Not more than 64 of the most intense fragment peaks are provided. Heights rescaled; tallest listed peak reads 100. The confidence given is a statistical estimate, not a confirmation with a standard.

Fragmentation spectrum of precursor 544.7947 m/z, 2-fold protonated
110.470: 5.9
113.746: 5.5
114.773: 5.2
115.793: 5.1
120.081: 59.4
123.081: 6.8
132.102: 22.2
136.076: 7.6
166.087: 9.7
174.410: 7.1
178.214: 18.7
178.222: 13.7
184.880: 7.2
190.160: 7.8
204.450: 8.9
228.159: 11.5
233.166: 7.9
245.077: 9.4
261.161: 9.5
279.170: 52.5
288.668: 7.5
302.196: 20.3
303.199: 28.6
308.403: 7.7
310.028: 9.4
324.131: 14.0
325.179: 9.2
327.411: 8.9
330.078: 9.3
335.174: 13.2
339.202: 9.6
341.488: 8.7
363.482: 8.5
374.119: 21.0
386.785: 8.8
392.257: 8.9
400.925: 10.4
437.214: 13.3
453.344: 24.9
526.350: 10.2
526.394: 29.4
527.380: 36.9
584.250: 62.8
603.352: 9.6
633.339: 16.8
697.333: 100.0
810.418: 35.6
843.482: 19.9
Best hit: DHALM[Oxidation]IIFL
Confidence: very high
Chemical formula: C51H81N11O13S
Bonds covered: 6 of 8
Measured neutral mass: 1087.575 Da
Residues the ladder does not order: D1-A3
Fragment ions:
120.081 immonium F
132.102 y1
261.161 y2-H2O
279.170 y2
324.131 b3
392.257 y3
437.214 b4
584.250 b5
633.339 b6-CH4SO
697.333 b6
810.418 b7

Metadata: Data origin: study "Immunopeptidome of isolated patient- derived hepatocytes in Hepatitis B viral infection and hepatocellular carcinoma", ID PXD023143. The sample was taken from Homo sapiens. Conditions of this sample: extract: HLA-I bound peptides (immunoprecipitation). The spectra come from peptides that were not subjected to protease digestion. Fragmentation by HCD; spectra measured on Orbitrap Fusion Lumos.